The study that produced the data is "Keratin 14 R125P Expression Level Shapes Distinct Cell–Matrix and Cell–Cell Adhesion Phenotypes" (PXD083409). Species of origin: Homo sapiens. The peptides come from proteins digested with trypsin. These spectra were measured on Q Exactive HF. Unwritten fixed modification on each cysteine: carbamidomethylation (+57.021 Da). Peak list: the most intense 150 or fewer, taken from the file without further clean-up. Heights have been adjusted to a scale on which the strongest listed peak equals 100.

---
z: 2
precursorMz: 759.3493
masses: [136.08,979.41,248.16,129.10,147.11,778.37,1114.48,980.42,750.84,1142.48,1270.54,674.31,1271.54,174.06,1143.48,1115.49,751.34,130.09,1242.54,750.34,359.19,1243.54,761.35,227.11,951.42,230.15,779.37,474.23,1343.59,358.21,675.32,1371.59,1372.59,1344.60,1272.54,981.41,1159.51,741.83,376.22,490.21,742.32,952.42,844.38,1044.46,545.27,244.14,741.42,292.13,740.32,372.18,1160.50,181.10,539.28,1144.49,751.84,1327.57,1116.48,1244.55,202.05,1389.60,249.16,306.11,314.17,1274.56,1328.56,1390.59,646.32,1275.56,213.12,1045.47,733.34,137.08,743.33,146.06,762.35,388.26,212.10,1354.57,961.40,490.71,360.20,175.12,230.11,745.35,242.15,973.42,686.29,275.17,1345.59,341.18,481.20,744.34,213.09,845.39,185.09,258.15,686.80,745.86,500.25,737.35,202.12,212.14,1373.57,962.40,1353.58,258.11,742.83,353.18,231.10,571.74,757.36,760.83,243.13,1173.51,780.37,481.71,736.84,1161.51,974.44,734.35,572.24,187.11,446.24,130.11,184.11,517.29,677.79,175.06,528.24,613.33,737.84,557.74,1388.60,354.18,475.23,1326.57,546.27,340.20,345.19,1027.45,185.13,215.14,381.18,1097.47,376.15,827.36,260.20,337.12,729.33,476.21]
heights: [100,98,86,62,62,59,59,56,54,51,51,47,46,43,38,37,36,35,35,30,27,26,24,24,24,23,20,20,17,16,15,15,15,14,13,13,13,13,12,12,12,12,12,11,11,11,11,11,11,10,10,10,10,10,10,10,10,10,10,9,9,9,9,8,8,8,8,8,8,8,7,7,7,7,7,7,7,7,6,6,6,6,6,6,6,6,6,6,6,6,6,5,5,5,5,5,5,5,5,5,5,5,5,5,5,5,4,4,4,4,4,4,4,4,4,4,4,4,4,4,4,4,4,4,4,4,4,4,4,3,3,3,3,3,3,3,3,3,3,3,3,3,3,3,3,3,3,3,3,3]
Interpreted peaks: {"147.11": "y1 +K", "248.16": "y2 +T", "376.22": "y3 +Q", "539.28": "y4 +Y", "757.36": "y5 +W(diox)", "844.38": "y6 +S", "973.42": "y7 +E", "1044.46": "y8 +A", "1173.51": "y9 +E", "1274.56": "y10 +T", "244.14": "b2 +SR", "345.19": "b3 +T", "474.23": "b4 +E", "545.27": "b5 +A", "674.31": "b6 +E", "761.35": "b7 +S", "381.18": "b7^2", "979.41": "b8 +W(diox)", "490.21": "b8^2", "1142.48": "b9 +Y", "571.74": "b9^2", "1270.54": "b10 +Q", "1371.59": "b11 +T", "686.29": "b11^2", "129.10": "y1-H2O", "130.09": "y1-NH3", "230.15": "y2-H2O", "358.21": "y3-H2O", "359.19": "y3-NH3", "740.32": "y5-NH3", "827.36": "y6-NH3", "1027.45": "y8-NH3", "227.11": "b2-NH3", "528.24": "b5-NH3", "961.40": "b8-H2O", "481.20": "b8-H2O^2", "1353.58": "b11-H2O", "1354.57": "b11-NH3", "677.79": "b11-NH3^2", "446.24": "a4", "646.32": "a6", "951.42": "a8", "1114.48": "a9", "1242.54": "a10", "1343.59": "a11", "750.34": "prec-H2O^2", "750.84": "prec-NH3^2", "202.12": "int. QT-CO", "212.10": "int. QT-H2O", "213.09": "int. TE-H2O", "230.11": "int. QT", "231.10": "int. TE", "292.13": "int. YQ", "306.11": "int. SW(diox)", "136.08": "Y immonium", "130.11": "y1-H2O+i", "137.08": "Y immonium+i", "249.16": "y2+i", "360.20": "y3-NH3+i", "481.71": "b8-H2O^2+i", "490.71": "b8^2+i", "546.27": "b5+i", "572.24": "b9^2+i", "675.32": "b6+i", "751.34": "prec-NH3^2+i", "751.84": "prec-NH3^2+2i", "762.35": "b7+i", "845.39": "y6+i", "952.42": "a8+i", "962.40": "b8-H2O+i", "980.42": "b8+i", "981.41": "b8+2i", "1045.47": "y8+i", "1115.49": "a9+i", "1143.48": "b9+i", "1144.49": "b9+2i", "1243.54": "a10+i", "1244.55": "a10+2i", "1271.54": "b10+i", "1272.54": "b10+2i", "1275.56": "y10+i", "1344.60": "a11+i", "1345.59": "a11+2i", "1372.59": "b11+i"}
Sequence: SRTEAESW(diox)YQTK (prob. 0.90)
PTMs: dioxidation on W8
Mass error: +3.1 ppm
Backbone bonds with an ion: 10 of 11
Organism: Homo sapiens
Measured neutral mass: 1516.684 Da
Order not fixed by the main ion series: S1-R2